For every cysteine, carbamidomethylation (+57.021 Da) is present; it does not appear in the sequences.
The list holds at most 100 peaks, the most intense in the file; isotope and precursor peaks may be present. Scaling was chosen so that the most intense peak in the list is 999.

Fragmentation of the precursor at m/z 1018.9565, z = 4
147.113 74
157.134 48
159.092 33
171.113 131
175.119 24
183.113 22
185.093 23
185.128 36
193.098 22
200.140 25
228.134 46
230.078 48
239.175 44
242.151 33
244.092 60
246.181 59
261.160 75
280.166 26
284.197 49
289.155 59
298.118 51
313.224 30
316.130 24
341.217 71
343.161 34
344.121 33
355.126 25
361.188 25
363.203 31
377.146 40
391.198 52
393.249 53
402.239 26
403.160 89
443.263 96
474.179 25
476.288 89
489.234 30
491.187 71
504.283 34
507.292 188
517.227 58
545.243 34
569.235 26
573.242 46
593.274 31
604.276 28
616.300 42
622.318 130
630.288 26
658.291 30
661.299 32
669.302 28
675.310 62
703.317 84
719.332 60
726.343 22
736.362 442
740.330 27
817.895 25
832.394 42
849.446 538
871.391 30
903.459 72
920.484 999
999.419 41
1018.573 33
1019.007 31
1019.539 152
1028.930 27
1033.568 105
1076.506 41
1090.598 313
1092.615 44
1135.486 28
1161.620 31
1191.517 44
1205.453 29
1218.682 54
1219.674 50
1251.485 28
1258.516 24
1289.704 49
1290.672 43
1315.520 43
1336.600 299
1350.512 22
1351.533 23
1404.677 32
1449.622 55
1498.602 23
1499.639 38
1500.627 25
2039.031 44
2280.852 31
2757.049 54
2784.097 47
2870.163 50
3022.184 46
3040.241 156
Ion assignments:
- y1, 147.113
- y2, 246.181
- y3, 393.249
- y4, 507.292
- y5, 622.318
- y6, 736.362
- y7, 849.446
- y8, 920.484
- y9, 1033.568
- y10, 1090.598
- y11, 1161.620
- y13, 1289.704
- y27^2, 1449.622
- b2, 171.113
- b3, 284.197
- b4, 341.217
- b5, 504.283
- b25, 2784.097
- b29, 3040.241
- y6-17, 719.332
- y8-17, 903.459
- a4, 313.224
- a5, 476.288
- IA-28 internal, 157.134
- IA internal, 185.128
- QV-28 internal, 200.140
- QV internal, 228.134
- ND internal, 230.078
- AGI internal, 242.151
- DQ internal, 244.092
- DQV internal, 343.161
- NDN internal, 344.121
- NFV internal, 361.188
- DFN internal, 377.146
- TEDQ internal, 474.179
- NDNF internal, 491.187
Proposed peptide: GILGYTEDQVVSCDFNSDSHSSTFDAGAGIALNDNFVK with a sodium ion in place of a proton (+21.982 Da) (unlocalised)
How sure: fairly high, 90%
Precursor neutral mass: 4071.797 Da

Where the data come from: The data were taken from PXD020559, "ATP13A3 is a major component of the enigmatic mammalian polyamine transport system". Origin (species): Cricetulus griseus. Sample conditions: strain: CHO cells; material: cells; extract: membrane fraction. Proteins were proteolysed with trypsin. Which instrument? Q Exactive HF. Fragments with a clear isotope pattern were recalculated as singly charged ions.